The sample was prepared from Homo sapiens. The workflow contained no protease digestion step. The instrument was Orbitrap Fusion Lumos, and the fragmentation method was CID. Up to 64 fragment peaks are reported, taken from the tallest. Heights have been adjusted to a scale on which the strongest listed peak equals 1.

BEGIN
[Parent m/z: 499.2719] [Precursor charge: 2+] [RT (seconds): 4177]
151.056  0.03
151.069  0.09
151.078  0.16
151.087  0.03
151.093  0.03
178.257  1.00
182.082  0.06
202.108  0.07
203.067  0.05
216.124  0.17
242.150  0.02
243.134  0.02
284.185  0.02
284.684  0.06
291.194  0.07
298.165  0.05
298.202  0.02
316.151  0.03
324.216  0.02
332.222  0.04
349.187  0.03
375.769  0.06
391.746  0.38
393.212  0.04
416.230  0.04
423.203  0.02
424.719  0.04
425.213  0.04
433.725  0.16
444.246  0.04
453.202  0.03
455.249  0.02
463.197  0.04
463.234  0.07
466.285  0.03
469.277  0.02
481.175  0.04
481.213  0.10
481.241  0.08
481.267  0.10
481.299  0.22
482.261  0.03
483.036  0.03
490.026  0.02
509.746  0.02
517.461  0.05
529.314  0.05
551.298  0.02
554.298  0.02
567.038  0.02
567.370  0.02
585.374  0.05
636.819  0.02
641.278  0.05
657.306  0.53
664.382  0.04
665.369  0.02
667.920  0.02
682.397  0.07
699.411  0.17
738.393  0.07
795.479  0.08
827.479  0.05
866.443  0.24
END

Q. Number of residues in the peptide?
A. Length: 8 residues.

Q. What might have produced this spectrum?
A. SDIKFFQL
Posterior probability: 0.99
Other candidates: none in contention

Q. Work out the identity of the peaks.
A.
m/z 203.067: b2
m/z 242.150: y2-18
m/z 243.134: y2-17
m/z 316.151: b3
m/z 424.719: b7-18^2+
m/z 425.213: b7-17^2+
m/z 433.725: b7^2+
m/z 444.246: b4
m/z 554.298: y4
m/z 665.369: y5-17
m/z 682.397: y5
m/z 795.479: y6
m/z 866.443: b7

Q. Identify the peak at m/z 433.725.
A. The ion observed at m/z 433.725 is b7^2+. It represents the first 7 residues (SDIKFFQ), charge 2+.